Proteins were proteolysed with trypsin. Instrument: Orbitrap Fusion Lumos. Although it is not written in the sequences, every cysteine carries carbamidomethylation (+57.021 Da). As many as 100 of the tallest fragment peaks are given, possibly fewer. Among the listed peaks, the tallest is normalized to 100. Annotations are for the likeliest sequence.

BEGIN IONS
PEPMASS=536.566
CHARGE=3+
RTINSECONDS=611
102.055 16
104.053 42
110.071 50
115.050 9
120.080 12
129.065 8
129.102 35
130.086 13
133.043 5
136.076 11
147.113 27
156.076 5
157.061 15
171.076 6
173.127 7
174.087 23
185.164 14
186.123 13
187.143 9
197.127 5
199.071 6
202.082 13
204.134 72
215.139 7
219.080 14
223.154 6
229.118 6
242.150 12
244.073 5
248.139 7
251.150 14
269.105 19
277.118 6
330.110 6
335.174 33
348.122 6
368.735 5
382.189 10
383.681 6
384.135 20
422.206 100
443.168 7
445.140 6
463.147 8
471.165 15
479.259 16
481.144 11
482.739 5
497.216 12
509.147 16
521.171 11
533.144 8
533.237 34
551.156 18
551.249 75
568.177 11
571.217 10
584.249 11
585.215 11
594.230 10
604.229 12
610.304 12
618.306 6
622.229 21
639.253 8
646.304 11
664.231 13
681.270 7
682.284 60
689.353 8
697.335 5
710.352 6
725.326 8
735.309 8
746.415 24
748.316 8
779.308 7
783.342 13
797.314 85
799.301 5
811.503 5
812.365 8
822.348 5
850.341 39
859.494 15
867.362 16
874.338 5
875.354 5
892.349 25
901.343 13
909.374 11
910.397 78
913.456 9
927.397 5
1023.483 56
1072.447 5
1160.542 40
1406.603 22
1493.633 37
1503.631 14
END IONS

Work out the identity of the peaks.
147.11  y1 +K
204.13  y2 +G
335.17  y3 +M
422.21  y4 +S
551.25  y5 +E
682.28  y6 +M
797.31  y7 +D
910.40  y8 +L
1023.48  y9 +L
1160.54  y10 +H
1406.60  y12 +DM
1493.63  y13 +S
202.08  b2 +NS
129.10  y1-H2O
130.09  y1-NH3
186.12  y2-H2O
533.24  y5-H2O
779.31  y7-H2O
568.18  b5-NH3
681.27  b6-NH3
909.37  b8-NH3
174.09  a2
219.08  int SM
223.15  int HL-CO
229.12  int LD
251.15  int HL
269.11  int MH
330.11  int MES-H2O
348.12  int MES
382.19  int MHL
384.14  int DMH
463.15  int DMES
471.17  int SDMH
479.26  int HLLD
497.22  int DMHL
102.06  E immonium
104.05  M immonium
110.07  H immonium

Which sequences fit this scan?
1. NSDMHLLDMESMGK, probability 99%

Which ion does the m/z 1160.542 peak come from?
mz=1160.542; ion=y10; description=the last 10 residues (HLLDMESMGK), charge 1+

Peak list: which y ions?
y1, y2, y3, y4, y5, y6, y7, y8, y9, y10, y12 and y13.

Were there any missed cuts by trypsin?
None present.